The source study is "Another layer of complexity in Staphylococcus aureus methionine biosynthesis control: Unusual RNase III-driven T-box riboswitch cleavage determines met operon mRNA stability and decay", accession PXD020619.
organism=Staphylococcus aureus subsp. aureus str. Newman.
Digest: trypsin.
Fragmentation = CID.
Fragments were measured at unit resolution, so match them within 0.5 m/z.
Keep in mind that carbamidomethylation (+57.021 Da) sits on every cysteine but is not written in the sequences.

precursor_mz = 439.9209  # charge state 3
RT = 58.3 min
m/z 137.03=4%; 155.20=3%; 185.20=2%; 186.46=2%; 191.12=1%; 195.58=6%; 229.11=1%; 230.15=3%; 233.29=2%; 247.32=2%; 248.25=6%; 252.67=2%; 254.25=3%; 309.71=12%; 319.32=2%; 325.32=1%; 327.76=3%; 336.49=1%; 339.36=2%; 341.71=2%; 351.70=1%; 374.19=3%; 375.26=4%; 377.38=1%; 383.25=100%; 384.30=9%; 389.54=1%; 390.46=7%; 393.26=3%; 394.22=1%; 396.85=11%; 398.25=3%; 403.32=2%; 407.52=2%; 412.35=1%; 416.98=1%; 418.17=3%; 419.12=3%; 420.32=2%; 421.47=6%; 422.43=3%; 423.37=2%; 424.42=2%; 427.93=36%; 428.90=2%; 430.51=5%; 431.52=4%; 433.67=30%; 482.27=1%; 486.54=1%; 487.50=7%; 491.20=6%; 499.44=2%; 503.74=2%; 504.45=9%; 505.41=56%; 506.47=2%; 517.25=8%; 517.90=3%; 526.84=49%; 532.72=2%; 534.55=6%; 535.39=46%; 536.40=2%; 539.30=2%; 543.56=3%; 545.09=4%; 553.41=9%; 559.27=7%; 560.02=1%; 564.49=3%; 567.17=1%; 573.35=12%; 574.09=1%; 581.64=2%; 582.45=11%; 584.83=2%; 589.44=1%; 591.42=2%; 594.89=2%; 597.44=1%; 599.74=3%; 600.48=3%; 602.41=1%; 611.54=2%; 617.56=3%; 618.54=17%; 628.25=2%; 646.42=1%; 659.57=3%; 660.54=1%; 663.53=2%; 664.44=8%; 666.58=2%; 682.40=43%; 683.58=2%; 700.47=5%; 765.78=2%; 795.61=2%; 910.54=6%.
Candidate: EK(+8)ATDFIDK(+8)VK(+8), probability 0.99
Modified residues: a heavy SILAC label on K2, a heavy SILAC label on K9 and a heavy SILAC label on K11
Precursor error: +0.5 ppm
Explained intensity: 57%
Backbone bonds with an ion: 7 of 10
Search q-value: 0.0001
Measured neutral mass: 1316.741 Da
Residues whose order the peaks leave open: E1-K2, A3-D5
Annotated peaks:
| m/z | ion |
|---|---|
| 155.20 | y1 |
| 254.25 | y2 |
| 390.46 | y3 |
| 505.41 | y4 |
| 618.54 | y5 |
| 309.71 | y5^2+ |
| 383.25 | y6^2+ |
| 526.84 | y9^2+ |
| 553.41 | b5 |
| 700.47 | b6 |
| 582.45 | b10^2+ |
| 487.50 | y4-H2O |
| 248.25 | b2-H2O |
| 535.39 | b5-H2O |
| 682.40 | b6-H2O |
| 573.35 | b10-H2O^2+ |
| 506.47 | y4 isotope |
| 683.58 | b6-H2O isotope |